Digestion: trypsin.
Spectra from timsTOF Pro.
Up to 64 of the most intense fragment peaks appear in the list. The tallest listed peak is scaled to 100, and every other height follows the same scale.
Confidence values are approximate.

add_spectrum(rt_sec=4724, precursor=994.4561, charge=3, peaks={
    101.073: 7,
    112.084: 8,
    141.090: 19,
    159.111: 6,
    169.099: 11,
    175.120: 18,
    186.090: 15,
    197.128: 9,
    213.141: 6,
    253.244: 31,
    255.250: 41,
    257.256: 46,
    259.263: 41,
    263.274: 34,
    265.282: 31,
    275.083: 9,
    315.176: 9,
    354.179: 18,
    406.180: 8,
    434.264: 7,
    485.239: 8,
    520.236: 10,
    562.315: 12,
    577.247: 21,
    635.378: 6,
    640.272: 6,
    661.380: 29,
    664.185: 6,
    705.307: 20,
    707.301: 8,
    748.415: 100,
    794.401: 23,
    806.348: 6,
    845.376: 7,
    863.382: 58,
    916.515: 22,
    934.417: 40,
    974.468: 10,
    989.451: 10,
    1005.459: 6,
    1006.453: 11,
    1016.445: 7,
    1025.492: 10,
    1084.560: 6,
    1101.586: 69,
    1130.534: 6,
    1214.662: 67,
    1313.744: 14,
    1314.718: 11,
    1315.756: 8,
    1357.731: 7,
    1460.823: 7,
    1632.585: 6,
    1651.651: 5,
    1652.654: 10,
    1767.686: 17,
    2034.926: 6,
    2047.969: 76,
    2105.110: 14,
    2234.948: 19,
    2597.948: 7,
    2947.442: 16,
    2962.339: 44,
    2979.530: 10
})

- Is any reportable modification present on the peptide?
  Yes. To report: a TMTpro tag on the N-terminus, carbamidomethylation on C12, carbamidomethylation on C14 and carbamidomethylation on C24.

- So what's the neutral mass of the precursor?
  Applying (m/z − 1.00728) × 3 yields 2980.346 Da.

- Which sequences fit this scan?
  (+304.21)-EQVSPAGQIVNC(+57.02)DC(+57.02)NAAGTQGNAC(+57.02)R (0.99)

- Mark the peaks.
  - 169.099: internal-PA
- 175.120: y1
- 275.083: internal-NC(+57.02)
- 354.179: internal-PAGQ
- 406.180: y3
- 434.264: b1
- 520.236: y4
- 562.315: b2
- 577.247: y5
- 640.272: y12(2+)
- 661.380: b3
- 705.307: y6
- 748.415: b4
- 806.348: y7
- 845.376: y8-18
- 863.382: y8
- 916.515: b6
- 934.417: y9
- 1005.459: y10
- 1084.560: b8-17
- 1101.586: b8
- 1214.662: b9
- 1313.744: b10
- 1767.686: y16
- 2047.969: b16

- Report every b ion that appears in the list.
  b1, b2, b3, b4, b6, b8, b9, b10 and b16.

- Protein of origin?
  Laminin subunit alpha-5 (Lama5, G3HGW6), residues 488 to 512; the same sequence is also encoded elsewhere (other genes: 1).